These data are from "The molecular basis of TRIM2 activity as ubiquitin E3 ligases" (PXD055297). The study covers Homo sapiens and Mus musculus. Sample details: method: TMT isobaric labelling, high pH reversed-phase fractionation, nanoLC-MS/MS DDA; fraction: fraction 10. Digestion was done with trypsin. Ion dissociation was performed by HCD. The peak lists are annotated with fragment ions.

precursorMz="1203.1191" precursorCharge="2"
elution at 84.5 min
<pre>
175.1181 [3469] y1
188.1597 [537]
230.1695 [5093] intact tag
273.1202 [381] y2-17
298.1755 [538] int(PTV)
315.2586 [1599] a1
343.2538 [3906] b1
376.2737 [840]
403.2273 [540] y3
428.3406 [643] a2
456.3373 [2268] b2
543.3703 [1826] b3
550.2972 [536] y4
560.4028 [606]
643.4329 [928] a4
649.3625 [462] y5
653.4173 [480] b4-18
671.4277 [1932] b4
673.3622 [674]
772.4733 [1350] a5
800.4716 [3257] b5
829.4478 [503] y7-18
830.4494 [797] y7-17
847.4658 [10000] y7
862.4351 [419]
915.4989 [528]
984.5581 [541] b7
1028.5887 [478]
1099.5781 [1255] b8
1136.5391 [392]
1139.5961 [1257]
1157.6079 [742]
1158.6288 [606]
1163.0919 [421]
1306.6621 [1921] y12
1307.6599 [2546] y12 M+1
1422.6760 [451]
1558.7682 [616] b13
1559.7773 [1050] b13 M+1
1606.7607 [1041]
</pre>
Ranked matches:
1. [TMT6plex]-LLSQEPSN[Deamidated]GISSDPTVFLDR	secure
PTMs: a TMT 6/10/11-plex tag on the N-terminus and deamidation on N8
Molecular formula: C102[13C]4H170N25[15N]O37
Calculated mass: 2404.2325 Da